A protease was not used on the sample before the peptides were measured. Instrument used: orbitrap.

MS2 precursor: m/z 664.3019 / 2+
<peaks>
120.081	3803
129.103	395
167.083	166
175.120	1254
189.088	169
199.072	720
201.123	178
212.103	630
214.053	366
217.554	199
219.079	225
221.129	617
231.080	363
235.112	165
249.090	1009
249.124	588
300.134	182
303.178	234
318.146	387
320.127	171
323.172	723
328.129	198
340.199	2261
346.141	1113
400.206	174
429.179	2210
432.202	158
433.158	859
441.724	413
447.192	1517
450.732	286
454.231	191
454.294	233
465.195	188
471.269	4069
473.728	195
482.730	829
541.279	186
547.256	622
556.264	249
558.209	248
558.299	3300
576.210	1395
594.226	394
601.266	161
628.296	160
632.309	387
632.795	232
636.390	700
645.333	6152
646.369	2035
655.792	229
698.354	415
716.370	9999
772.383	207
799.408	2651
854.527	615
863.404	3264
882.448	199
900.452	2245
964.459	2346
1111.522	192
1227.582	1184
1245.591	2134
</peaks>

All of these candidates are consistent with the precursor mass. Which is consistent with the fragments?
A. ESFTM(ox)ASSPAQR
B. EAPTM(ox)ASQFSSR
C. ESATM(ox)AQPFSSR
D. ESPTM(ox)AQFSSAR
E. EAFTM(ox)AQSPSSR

A = ESFTM(ox)ASSPAQR.

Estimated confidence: secure
Peak assignments: {"175.120": "y1 +R", "303.178": "y2 +Q", "471.269": "y4 +PA", "558.299": "y5 +S", "645.333": "y6 +S", "323.172": "y6^2+", "716.370": "y7 +A", "863.404": "y8 +M(ox)", "432.202": "y8^2+", "964.459": "y9 +T", "482.730": "y9^2+", "1111.522": "y10 +F", "556.264": "y10^2+", "465.195": "b4", "541.279": "y5-NH3", "698.354": "y7-H2O", "799.408": "y8-CH4SO", "400.206": "y8-CH4SO^2+", "900.452": "y9-CH4SO", "450.732": "y9-CH4SO^2+", "473.728": "y9-H2O^2+", "547.256": "y10-H2O^2+", "199.072": "b2-H2O", "346.141": "b3-H2O", "447.192": "b4-H2O", "594.226": "b5-H2O", "189.088": "a2", "655.792": "precursor-NH3^2+", "219.079": "int(M(ox)A)", "221.129": "int(FT-CO)", "231.080": "int(TM(ox)-H2O)", "249.090": "int(TM(ox))", "249.124": "int(FT)", "320.127": "int(TM(ox)A)", "120.081": "imm F"}